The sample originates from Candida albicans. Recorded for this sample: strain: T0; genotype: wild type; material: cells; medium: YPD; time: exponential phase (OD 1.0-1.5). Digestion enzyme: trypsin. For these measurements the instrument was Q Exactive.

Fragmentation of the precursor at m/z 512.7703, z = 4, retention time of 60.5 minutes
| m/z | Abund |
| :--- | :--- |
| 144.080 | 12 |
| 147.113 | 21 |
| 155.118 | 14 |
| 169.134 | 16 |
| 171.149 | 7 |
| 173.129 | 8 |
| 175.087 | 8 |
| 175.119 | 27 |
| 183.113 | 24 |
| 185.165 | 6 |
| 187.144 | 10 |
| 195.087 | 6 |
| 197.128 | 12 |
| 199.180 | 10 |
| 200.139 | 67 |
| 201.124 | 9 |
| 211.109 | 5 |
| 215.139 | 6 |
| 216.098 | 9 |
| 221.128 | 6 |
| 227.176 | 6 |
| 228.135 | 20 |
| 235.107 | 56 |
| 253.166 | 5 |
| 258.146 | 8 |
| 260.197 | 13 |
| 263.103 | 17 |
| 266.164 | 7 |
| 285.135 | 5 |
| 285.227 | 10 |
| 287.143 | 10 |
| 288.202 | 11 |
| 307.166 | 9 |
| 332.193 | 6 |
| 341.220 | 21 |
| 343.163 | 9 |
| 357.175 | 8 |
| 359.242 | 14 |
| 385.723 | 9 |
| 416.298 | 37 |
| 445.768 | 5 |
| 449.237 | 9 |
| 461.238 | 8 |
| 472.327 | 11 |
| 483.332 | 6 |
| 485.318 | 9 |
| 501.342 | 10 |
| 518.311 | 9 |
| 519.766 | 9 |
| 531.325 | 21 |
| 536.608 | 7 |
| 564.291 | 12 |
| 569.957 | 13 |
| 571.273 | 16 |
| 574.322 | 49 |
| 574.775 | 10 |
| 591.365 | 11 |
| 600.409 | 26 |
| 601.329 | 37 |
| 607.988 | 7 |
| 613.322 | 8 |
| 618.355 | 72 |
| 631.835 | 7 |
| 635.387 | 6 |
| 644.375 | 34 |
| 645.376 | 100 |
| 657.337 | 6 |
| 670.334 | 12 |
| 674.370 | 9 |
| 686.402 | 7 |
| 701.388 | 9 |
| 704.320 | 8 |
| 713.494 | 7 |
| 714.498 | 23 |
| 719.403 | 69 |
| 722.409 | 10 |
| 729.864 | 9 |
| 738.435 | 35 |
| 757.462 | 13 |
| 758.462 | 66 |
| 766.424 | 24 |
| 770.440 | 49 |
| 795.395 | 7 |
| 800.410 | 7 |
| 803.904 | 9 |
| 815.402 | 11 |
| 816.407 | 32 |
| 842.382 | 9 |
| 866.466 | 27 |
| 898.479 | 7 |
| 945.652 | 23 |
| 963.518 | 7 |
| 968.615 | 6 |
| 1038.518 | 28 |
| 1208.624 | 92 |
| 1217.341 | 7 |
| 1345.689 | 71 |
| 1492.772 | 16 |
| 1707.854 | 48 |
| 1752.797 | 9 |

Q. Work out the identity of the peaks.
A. 175.119 -> y1, 288.202 -> y2, 416.298 -> y3, 531.325 -> y4, 266.164 -> y4²⁺, 618.355 -> y5, 719.403 -> y6, 866.466 -> y7, 1038.518 -> y8, 519.766 -> y8²⁺, 1208.624 -> y10, 1345.689 -> y11, 1492.772 -> y12, 803.904 -> y13²⁺, 1707.854 -> y14, 569.957 -> y14³⁺, 228.135 -> b2, 341.220 -> b3, 449.237 -> b8²⁺, 601.329 -> y5-NH3, 701.388 -> y6-H2O, 795.395 -> y13-NH3²⁺, 211.109 -> b2-NH3, 200.139 -> a2, 343.163 -> internal-GLD[+57.0215]

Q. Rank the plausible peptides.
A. NLLTNFHGLD[+57.0215]FTSDKLR
Certainty: 90%

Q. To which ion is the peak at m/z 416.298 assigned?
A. m/z 416.298 = y3; the last 3 residues (KLR), charge 1+.

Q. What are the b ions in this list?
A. b2, b3 and b8.

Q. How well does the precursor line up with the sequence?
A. Calculated m/z: 512.7694; error: +1.7 ppm.